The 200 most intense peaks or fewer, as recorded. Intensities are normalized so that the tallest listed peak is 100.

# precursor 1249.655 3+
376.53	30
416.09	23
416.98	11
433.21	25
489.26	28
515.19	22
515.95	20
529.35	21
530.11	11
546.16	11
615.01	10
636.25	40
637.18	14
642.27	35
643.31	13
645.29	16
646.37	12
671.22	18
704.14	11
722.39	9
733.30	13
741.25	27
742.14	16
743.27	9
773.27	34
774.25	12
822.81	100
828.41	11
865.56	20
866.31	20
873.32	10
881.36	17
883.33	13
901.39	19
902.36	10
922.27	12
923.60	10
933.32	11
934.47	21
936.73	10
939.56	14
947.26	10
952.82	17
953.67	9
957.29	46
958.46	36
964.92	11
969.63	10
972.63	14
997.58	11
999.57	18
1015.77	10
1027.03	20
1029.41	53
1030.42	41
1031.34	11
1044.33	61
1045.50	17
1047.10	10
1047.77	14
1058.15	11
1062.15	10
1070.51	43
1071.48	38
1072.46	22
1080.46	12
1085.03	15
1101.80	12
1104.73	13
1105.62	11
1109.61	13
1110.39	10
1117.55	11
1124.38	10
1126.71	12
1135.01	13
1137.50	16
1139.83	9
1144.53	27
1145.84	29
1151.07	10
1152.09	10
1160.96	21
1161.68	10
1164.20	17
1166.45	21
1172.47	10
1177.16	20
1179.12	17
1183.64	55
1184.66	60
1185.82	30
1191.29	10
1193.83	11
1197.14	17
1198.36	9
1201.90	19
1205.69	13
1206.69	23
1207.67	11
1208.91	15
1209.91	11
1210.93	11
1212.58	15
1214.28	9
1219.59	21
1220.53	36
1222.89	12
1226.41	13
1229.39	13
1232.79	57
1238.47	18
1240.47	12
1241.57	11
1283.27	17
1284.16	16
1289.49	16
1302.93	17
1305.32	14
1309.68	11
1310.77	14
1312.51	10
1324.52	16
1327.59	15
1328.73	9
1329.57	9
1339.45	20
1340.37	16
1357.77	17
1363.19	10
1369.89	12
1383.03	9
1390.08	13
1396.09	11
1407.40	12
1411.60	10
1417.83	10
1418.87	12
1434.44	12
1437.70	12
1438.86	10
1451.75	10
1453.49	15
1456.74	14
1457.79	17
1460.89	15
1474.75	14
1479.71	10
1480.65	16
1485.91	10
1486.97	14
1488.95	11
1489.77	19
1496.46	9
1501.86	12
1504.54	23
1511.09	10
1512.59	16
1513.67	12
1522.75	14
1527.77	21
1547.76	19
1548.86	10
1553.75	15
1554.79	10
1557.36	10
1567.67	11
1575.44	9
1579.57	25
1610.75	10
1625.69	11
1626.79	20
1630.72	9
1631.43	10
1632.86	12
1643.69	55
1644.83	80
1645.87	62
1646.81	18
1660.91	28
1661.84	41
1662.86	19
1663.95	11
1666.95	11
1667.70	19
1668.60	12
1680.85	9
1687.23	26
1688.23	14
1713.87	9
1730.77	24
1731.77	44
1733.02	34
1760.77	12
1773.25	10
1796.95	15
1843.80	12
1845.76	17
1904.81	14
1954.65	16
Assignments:
1044.33	y16(2+)
1183.64	b9
1643.69	y12
1029.41	y7
957.29	b7
1070.51	b8
1030.42	y7 13C
636.25	y3
642.27	b4
773.27	y4
489.26	y2
1660.91	b14
741.25	b5
1144.53	y8
1730.77	y13
416.09	b2
901.39	y5
742.14	b5 13C
1327.59	b11
1474.75	b12
637.18	y3 13C
972.63	y6
643.31	b4 13C
1240.47	b10 or y9-NH3
1843.80	y14
774.25	y4 13C
828.41	b6
902.36	y5 13C
1328.73	b11 13C
Sequences that fit: {"[TMT6plex]-ADIIVSELLGSFADNELSPEC[Carbamidomethyl]LDGAQHFLK[TMT6plex]": "99%"}
Elemental formula: C161[13C]8H266N38[15N]2O53S; Theoretical neutral mass: 3745.9279 Da; Bonds covered: 20 of 29; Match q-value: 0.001; Measured neutral mass: 3745.943 Da; Residues the ladder does not order: A1-D2, G10-S11, A13-D14, N15-E16, P19-L22, L29-K30

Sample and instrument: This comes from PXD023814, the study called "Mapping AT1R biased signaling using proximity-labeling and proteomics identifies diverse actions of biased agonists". The biological material was derived from Homo sapiens. Sample details: material: cells (streptavidin-enriched proximity-labeled proteins); genotype: doxycycline-inducible AT1R-APEX overexpression; extract: biotin-streptavidin enrichment; method: TMT multiplexed labeling, Orbitrap. Proteolysis: trypsin. Fragmentation: CID. MS2 resolution: low (0.5 m/z tolerance).